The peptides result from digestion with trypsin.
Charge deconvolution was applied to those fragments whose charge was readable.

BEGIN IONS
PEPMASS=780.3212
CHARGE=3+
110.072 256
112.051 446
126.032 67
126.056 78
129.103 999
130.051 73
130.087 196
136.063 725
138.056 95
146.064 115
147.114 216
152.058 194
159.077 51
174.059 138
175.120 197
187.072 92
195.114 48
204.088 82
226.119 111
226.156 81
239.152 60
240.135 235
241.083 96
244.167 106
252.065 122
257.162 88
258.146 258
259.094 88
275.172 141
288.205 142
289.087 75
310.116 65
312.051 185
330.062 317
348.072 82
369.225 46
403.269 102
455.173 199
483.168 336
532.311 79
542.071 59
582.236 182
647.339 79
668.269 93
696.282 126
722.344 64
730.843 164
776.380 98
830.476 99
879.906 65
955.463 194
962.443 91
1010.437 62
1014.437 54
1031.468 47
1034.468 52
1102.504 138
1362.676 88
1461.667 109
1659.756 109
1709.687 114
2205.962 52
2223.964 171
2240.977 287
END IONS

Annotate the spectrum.
immonium H 110.072, y1-H2O 129.103, y1-NH3 130.087, a1 146.064, y1 147.114, b1 174.059, y2-H2O 257.162, y2-NH3 258.146, y2 275.172, b2 289.087, internal DGH 310.116, y3 403.269, a4 455.173, b4 483.168, y4 532.311, b5 582.236, y5 647.339, b6 696.282, y6 776.380, y16-H3PO4++ 879.906, y8 962.443, b9 1010.437, y9-H3PO4 1031.468, y19-H3PO4++ 1034.468, y10-H3PO4 1102.504, y15-H3PO4 1659.756, b16-H3PO4 1709.687

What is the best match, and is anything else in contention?
[Acetyl]-MDGHVNKGEEAS[Phospho]GEEDEKQK
Estimated probability: 99%

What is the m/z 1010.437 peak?
m/z 1010.437, ion b9, the first 9 residues (MDGHVNKGE), charge 1+.

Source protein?
Uncharacterized protein (A0A913Y0G6), residues 1 to 20.

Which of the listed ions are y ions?
y1, y2, y3, y4, y5, y6 and y8.

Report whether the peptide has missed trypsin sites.
2, located after K7 and K18.